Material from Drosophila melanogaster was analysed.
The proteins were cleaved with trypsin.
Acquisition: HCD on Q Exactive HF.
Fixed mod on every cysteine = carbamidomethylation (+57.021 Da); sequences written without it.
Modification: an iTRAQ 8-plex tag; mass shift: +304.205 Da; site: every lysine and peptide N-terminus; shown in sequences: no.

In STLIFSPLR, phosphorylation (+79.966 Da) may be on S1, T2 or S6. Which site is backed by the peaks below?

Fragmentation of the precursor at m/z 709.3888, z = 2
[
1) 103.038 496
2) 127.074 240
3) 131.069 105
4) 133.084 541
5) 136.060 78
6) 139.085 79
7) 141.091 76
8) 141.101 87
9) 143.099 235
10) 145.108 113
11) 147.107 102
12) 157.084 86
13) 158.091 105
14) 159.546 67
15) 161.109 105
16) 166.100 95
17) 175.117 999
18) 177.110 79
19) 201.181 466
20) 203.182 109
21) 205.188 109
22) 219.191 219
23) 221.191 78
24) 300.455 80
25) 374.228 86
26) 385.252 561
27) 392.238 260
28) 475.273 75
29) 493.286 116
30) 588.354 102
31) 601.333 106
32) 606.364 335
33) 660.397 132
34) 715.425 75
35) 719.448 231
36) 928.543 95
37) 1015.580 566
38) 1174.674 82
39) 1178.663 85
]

The site is S6: STLIFS(ph)PLR. Putting the modification on S6 matches b2 at 493.286, b3 at 606.364 and b4 at 719.448; putting it on T2 does not. Ion evidence (b1 at 392.238, b3 at 606.364 and b4 at 719.448) fits S6, not S1.

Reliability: very high, 99%
Peak labels: 158.091 = y1-NH3, 175.117 = y1, 385.252 = y3, 392.238 = b1, 475.273 = b2-H2O, 493.286 = b2, 588.354 = b3-H2O, 601.333 = y5-H3PO4, 606.364 = b3, 660.397 = precursor-H3PO4(2+), 719.448 = b4, 928.543 = y8-H3PO4